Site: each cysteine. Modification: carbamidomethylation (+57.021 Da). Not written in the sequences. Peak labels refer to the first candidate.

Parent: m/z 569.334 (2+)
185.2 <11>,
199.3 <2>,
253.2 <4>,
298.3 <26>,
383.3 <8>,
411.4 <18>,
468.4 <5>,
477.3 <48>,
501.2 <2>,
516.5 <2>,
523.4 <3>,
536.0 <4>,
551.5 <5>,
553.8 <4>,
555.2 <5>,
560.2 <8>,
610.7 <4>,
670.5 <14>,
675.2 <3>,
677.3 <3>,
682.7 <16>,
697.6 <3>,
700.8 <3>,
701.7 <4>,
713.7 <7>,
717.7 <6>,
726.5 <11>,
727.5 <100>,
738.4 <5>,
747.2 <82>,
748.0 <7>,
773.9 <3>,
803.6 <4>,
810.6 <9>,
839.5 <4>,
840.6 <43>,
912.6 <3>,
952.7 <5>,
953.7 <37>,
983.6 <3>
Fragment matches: 727.5: y7, 840.6: y8 +I, 953.7: y9 +L, 477.3: y9++, 185.2: b2 +AI, 298.3: b3 +L, 411.4: b4 +I, 912.6: b9, 983.6: b10 +A, 383.3: a4, 670.5: y6 or b7, 560.2: parent-H2O++
Best candidate: AILIGDSEIAK[Label:13C(6)15N(2)]
Probability: 0.99
Monoisotopic mass: 1136.6532 Da
Intensity explained: 60%
Neutral mass: 1136.653 Da
Residues the ladder does not order: A1-I2, G5-I9

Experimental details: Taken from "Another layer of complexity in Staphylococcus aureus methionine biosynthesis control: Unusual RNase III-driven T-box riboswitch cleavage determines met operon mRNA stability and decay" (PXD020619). The origin of the sample is Staphylococcus aureus subsp. aureus str. Newman. Protease: trypsin. Fragmentation = CID. Low-resolution MS/MS; allow 0.5 m/z on fragment masses.